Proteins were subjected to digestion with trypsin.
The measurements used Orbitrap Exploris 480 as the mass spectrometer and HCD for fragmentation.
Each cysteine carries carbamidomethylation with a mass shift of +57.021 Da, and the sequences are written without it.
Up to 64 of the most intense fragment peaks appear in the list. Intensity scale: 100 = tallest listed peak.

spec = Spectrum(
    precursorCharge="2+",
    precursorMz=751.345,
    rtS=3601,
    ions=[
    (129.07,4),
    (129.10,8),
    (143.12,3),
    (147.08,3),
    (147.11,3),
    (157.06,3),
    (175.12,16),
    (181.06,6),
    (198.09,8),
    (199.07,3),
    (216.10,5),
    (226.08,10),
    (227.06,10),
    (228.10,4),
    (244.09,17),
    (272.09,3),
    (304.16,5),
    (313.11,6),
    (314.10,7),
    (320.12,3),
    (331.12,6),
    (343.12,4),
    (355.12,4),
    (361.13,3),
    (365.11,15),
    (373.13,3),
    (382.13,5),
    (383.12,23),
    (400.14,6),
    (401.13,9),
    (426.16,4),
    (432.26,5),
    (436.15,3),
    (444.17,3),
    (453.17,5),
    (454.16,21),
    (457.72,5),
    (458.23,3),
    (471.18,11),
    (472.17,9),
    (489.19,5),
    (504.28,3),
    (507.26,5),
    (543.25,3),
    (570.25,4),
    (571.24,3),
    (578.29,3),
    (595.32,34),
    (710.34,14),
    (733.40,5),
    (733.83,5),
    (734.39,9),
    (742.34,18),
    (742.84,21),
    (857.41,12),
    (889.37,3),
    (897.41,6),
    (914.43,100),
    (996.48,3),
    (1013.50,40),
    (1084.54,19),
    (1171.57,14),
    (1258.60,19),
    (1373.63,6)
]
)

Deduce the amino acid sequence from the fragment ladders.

The uncharged mass of the precursor at m/z 751.345 (2+) is 1500.675 Da.

y fragments, read from the C-terminus, starting with one water and one proton (19.018):
y1 175.12: +156.10 = R
y2 304.16: +129.04 = E
y3 432.26: +128.10 = K
y4 595.32: +163.06 = Y
y5 710.34: +115.02 = D
y6 857.41: +147.07 = F
y7 914.43: +57.02 = G
y8 1013.50: +99.07 = V
y9 1084.54: +71.04 = A
y10 1171.57: +87.03 = S
y11 1258.60: +87.03 = S
y12 1373.63: +115.03 = D
Delta (MH+ - last y): 128.05 = Q

Take a proton (1.007) as the start and read the b series from the N-terminus:
b2 244.09: +243.08 = maybe D + Q, or E + N, or G + W; order not shown
b3 331.12: +87.03 = S
b5 489.19: +158.07 = maybe A + S, or G + T; order not shown

Matched peptide: QDSSAVGFDYKER. Calculated mass: 1500.684 Da.

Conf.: confident
Labelled peaks: 175.12 -> y1; 304.16 -> y2; 432.26 -> y3; 595.32 -> y4; 710.34 -> y5; 857.41 -> y6; 914.43 -> y7; 457.72 -> y7++; 1013.50 -> y8; 507.26 -> y8++; 1084.54 -> y9; 1171.57 -> y10; 1258.60 -> y11; 1373.63 -> y12; 244.09 -> b2; 331.12 -> b3; 489.19 -> b5; 578.29 -> y4-NH3; 897.41 -> y7-NH3; 996.48 -> y8-NH3; 226.08 -> b2-H2O; 227.06 -> b2-NH3; 313.11 -> b3-H2O; 314.10 -> b3-NH3; 400.14 -> b4-H2O; 401.13 -> b4-NH3; 471.18 -> b5-H2O; 472.17 -> b5-NH3; 570.25 -> b6-H2O; 889.37 -> b9-H2O; 216.10 -> a2; 742.34 -> precursor-H2O++; 742.84 -> precursor-NH3++; 320.12 -> internal GFD; 361.13 -> internal DSSA